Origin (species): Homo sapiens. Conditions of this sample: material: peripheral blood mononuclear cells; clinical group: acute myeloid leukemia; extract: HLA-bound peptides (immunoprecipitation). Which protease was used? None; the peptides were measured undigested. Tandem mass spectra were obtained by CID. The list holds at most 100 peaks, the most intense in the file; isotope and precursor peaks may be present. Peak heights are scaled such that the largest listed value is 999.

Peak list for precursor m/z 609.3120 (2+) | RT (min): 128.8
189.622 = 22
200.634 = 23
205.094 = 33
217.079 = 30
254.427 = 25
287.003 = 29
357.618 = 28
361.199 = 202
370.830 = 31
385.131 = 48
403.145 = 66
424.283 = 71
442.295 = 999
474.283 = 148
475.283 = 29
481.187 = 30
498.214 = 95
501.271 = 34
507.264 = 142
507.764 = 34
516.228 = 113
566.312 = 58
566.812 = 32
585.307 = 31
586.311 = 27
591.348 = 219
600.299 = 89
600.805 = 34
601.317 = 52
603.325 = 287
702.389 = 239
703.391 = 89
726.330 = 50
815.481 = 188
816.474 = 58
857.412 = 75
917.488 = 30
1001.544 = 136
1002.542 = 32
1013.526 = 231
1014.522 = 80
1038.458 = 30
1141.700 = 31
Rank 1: SEGELVELRW
ID confidence: 0.99
Other possibilities: nothing close
Formula: C54H84N14O18; Error: +0.5 ppm; Intensity explained: 59%; Bond coverage: 7 of 9; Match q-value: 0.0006; Source protein: Lysine-specific demethylase 4B (KDM4B, O94953); Residues: 978-987; Species: Homo sapiens; Precursor neutral mass: 1216.609 Da; Residues whose order the peaks leave open: S1-E2, G3-E4
Fragment annotation: y1 = 205.094 | y2 = 361.199 | y3 = 474.283 | y4 = 603.325 | y5 = 702.389 | y6 = 815.481 | y8 = 1001.544 | y8++ = 501.271 | b2 = 217.079 | b4 = 403.145 | b5 = 516.228 | b8 = 857.412 | b9 = 1013.526 | b9++ = 507.264 | y4-H2O = 585.307 | b4-H2O = 385.131 | b5-H2O = 498.214 | b7-H2O = 726.330 | parent-H2O++ = 600.299 | y3 isotope = 475.283 | b9++ isotope = 507.764 | parent-H2O++ isotope = 600.805 | y5 isotope = 703.391 | y8 isotope = 1002.542 | b9 isotope = 1014.522